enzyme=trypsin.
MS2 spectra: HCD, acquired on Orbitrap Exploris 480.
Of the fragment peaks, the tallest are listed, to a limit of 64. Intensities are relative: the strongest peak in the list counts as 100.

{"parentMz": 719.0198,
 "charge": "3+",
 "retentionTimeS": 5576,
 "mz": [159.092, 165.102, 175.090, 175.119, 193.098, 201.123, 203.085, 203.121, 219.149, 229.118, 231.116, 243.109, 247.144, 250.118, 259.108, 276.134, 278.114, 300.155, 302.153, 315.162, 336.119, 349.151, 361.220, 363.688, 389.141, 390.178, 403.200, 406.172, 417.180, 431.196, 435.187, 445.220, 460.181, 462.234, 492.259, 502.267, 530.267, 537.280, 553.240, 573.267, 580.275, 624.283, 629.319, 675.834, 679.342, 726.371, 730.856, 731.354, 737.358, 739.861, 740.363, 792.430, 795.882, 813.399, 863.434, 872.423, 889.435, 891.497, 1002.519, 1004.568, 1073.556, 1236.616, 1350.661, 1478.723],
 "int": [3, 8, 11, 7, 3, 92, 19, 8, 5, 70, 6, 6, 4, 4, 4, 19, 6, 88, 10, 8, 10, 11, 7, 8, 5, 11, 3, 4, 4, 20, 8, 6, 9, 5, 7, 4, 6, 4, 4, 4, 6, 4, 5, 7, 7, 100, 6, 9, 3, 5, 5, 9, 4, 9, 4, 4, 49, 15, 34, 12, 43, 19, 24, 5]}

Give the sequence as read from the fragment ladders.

The 3+ precursor ion, m/z 719.0198, has neutral mass 2154.038 Da.

Here is the y series, read from the C-terminus and starting from water plus a proton (19.018):
y1 175.119: +156.101 = R
y3 361.220: +186.101 = a mass that would fit S + V
y4 492.259: +131.039 = M
y5 629.319: +137.060 = H
y6 726.371: +97.052 = P
y7 889.435: +163.064 = Y
y8 1002.519: +113.084 = L/I
y9 1073.556: +71.037 = A
y10 1236.616: +163.060 = Y
y11 1350.661: +114.045 = N
y12 1478.723: +128.062 = Q
MH+ minus the last y ion: 676.32 = an unread stretch

Series: b; read from: N-terminus; start: a proton (1.007):
b2 229.118: +228.111 = a mass that would fit D + L/I, or E + V, or M + P
b3 300.155: +71.037 = A
b4 431.196: +131.041 = M
b5 530.267: +99.071 = V

Joining the ladders at b 530.267 and y 1478.723: 147.06 = F

Sequence with mass gaps: [228.111]AMVFQNYALYPHM[186.101]R. Each L may be isoleucine.

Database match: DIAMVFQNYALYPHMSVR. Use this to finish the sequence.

228.111 = DI (calculated 228.111)
186.101 = SV (calculated 186.100)
Total: 2154.039 Da calculated, 2154.038 Da from the precursor.

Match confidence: confident
Peak annotations: internal AM-28 at 175.090, y1 at 175.119, a2 at 201.123, internal AM at 203.085, internal MV-28 at 203.121, internal VF-28 at 219.149, b2 at 229.118, internal MV at 231.116, internal QN at 243.109, internal VF at 247.144, internal NY-28 at 250.118, internal FQ at 276.134, internal NY at 278.114, b3 at 300.155, internal AMV at 302.153, y5^2 at 315.162, internal NYA at 349.151, y3 at 361.220, y6^2 at 363.688, internal FQN at 390.178, a4 at 403.200, internal QNY at 406.172, b4 at 431.196, y7^2 at 445.220, internal NYAL at 462.234, y4 at 492.259, a5 at 502.267, b5 at 530.267, y9^2 at 537.280, internal FQNY at 553.240, y5 at 629.319, y11^2 at 675.834, y6 at 726.371, y12-18^2 at 730.856, y12-17^2 at 731.354, y12^2 at 739.861, y12^2+i at 740.363, y13^2 at 813.399, y7 at 889.435, y8 at 1002.519, y9 at 1073.556, y10 at 1236.616, y11 at 1350.661, y12 at 1478.723
Probable second peptide in the scan: GYDVIVIVSAMSGK (2+), giving b3 at 336.119, b4 at 435.187, y6 at 580.275, y7 at 679.342, y8 at 792.430, y9 at 891.497